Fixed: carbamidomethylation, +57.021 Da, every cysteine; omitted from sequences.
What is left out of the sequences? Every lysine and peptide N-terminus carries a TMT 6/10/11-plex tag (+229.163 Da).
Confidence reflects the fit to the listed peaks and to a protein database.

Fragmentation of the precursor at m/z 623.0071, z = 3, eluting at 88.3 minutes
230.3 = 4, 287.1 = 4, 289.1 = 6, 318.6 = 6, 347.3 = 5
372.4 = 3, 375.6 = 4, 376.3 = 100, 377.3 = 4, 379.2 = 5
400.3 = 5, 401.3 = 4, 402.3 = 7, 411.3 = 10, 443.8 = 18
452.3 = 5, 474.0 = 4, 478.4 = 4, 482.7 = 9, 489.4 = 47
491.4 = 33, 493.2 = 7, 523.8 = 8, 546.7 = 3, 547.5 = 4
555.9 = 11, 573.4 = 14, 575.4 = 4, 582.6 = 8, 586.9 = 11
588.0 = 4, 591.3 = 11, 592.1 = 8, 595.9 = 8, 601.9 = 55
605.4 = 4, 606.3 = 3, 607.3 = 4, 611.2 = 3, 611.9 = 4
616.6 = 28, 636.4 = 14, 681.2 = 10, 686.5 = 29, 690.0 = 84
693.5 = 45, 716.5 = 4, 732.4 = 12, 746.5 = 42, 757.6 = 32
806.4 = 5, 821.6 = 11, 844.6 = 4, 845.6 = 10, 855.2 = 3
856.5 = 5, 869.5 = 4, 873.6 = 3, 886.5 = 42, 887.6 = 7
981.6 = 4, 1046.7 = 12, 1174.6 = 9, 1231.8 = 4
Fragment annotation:
y4^2+: 347.3
y1: 376.3
y1 iso1: 377.3
y5^2+: 411.3
b6^2+: 443.8
y2: 489.4
y6^2+: 491.4
b7^2+: 523.8
y7^2+: 555.9
b3: 573.4
y8^2+: 591.3
b9^2+: 616.6
y3: 636.4
b10-H2O^2+: 681.2
b4: 686.5
b10^2+: 690.0
y4: 693.5
b11^2+: 746.5
b5: 757.6
y5: 821.6
b6: 886.5
b6 iso1: 887.6
y6: 981.6
b7: 1046.7
b8: 1174.6
Top candidate: ETILAECQGM(ox)IK 99%
Elemental formula: C74[13C]8H141N17[15N]2O25S2; Precursor error: -0.1 ppm; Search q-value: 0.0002; Species: Homo sapiens; Precursor neutral mass: 1865.999 Da; Residues whose order the peaks leave open: E1-I3

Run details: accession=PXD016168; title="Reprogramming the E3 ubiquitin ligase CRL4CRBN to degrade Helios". This sample is of Homo sapiens origin. Conditions of this sample: run type: fraction series; strain: Jurkat; material: cells; health: T-cell acute lymphoblastic leukemia cell line; time: 4 hours; tmt channels: vehicle (DMSO) x3, ALV1 1 µM, ALV2 1 µM; fraction: 18. Protease: trypsin. Which instrument and fragmentation? Orbitrap Fusion Lumos and CID. Fragment m/z values are accurate only to about 0.5.